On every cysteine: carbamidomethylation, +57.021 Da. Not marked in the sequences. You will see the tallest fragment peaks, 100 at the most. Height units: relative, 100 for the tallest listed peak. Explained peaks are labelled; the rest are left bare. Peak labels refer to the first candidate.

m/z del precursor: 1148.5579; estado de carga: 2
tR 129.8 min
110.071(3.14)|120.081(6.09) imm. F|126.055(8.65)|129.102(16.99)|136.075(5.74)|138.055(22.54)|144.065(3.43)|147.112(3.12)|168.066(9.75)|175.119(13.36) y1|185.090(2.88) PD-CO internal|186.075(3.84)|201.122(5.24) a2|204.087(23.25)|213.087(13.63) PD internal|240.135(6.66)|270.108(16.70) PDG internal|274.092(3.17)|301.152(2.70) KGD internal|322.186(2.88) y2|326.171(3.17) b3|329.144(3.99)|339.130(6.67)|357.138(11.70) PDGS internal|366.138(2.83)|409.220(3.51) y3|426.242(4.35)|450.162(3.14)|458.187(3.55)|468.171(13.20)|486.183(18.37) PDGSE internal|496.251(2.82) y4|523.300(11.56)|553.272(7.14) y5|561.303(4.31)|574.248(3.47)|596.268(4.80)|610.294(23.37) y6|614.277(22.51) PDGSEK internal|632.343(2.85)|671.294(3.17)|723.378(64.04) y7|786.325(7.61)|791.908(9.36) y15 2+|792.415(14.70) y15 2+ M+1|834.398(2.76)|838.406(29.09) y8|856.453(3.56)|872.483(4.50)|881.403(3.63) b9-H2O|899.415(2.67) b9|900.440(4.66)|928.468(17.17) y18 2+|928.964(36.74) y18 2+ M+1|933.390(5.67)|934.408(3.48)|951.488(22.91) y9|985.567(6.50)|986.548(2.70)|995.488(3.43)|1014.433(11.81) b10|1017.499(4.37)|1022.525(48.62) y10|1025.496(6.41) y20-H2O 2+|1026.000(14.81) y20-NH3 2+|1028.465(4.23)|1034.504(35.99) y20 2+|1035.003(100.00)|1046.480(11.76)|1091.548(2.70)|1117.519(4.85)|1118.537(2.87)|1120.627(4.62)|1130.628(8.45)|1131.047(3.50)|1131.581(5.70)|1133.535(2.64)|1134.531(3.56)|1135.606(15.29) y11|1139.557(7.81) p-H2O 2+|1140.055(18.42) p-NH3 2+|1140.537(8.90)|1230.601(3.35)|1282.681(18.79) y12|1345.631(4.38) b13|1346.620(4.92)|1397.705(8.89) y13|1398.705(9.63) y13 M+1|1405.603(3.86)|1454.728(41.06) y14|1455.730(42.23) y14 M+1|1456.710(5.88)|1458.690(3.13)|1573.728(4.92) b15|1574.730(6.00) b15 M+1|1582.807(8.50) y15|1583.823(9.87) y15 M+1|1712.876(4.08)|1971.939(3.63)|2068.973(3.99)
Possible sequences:
- (fo)-SIPDGSEKGDFIALDLGGSSFR: 75%
- S(fo)IPDGSEKGDFIALDLGGSSFR: 15%
Positional isomers that this scan does not fully resolve.

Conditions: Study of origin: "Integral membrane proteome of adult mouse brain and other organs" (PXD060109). Organism: Mus musculus. Experimental condition: genotype: wild type; material: forebrain; extract: integral membrane fraction (carbonate-extracted); time: adult. Proteolysis: trypsin.